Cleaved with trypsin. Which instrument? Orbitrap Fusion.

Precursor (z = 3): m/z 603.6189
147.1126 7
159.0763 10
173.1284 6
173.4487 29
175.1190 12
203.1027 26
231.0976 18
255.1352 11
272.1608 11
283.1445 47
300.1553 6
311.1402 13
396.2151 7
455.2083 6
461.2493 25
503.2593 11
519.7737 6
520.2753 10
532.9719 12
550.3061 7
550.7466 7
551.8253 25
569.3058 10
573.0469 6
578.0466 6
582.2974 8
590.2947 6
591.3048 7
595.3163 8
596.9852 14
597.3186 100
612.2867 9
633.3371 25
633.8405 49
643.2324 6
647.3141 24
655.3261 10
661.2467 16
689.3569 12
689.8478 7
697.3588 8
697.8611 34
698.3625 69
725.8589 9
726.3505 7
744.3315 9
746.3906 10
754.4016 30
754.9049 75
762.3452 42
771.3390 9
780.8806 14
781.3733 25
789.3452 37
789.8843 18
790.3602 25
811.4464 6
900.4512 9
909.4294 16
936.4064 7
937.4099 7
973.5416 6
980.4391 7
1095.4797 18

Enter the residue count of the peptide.
16 residues long.

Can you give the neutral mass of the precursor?
Applying (m/z − 1.00728) × 3 yields 1807.835 Da.

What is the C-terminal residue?
R, that is, arginine.

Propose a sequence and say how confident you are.
TEQNLKDAFS(+27.99)GESQAR
Match probability: 90%

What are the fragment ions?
[(762.3452, "y7"), (203.1027, "a2"), (461.2493, "y4"), (781.3733, "y14-NH3(2+)"), (647.3141, "y6"), (789.8843, "y14(2+)"), (231.0976, "b2"), (1095.4797, "y10"), (909.4294, "y8"), (780.8806, "y14-H2O(2+)"), (175.1190, "y1"), (612.2867, "y11(2+)"), (744.3315, "y7-H2O"), (900.4512, "b8"), (725.8589, "y13(2+)"), (697.3588, "b6-NH3"), (980.4391, "y9"), (590.2947, "y5"), (455.2083, "y8(2+)")]

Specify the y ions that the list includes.
y1, y4, y5, y6, y7, y8, y9, y10, y11, y13 and y14.

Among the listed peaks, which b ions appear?
b2 and b8.

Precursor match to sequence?
Using the theoretical m/z of 603.6185, one obtains an error of +0.7 ppm.

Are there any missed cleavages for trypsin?
1 (after K6).